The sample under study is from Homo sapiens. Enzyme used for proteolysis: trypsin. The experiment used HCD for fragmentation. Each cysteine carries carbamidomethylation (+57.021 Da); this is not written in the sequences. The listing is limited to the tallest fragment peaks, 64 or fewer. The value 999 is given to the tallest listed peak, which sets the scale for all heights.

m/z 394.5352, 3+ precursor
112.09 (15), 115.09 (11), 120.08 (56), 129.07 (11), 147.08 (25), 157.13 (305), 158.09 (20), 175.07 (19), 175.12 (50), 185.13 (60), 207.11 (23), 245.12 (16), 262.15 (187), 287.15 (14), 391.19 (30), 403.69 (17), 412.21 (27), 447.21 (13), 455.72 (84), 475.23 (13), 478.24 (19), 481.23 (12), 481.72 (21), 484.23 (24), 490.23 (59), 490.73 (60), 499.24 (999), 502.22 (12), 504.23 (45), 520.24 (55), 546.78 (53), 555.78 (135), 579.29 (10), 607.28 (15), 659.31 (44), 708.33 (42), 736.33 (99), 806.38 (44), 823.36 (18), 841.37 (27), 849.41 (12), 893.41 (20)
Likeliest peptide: ALSSFREESR, probability 0.99
Modifications: none
Molecular formula: C49H80N16O18
Protein match: Gigaxonin (GAN, Q9H2C0)
Measured neutral mass: 1180.584 Da
Order taken from the database: F5-R6
Fragment ions: y8^2 499.24; a2 157.13; y2 262.15; y9^2 555.78; y7^2 455.72; b2 185.13; y8-NH3^2 490.73; y8-H2O^2 490.23; F immonium 120.08; y4 520.24; y9-H2O^2 546.78; y1 175.12; y5-NH3 659.31; y6-NH3 806.38; y3 391.19; y6^2 412.21; int SS-CO 147.08; y1-NH3 158.09; y7-NH3 893.41; int SS 175.07; int SSFR 478.24; y6-NH3^2 403.69; y2-NH3 245.12; R-NH3 immonium 112.09; y7-NH3^2 447.21; y4-H2O 502.22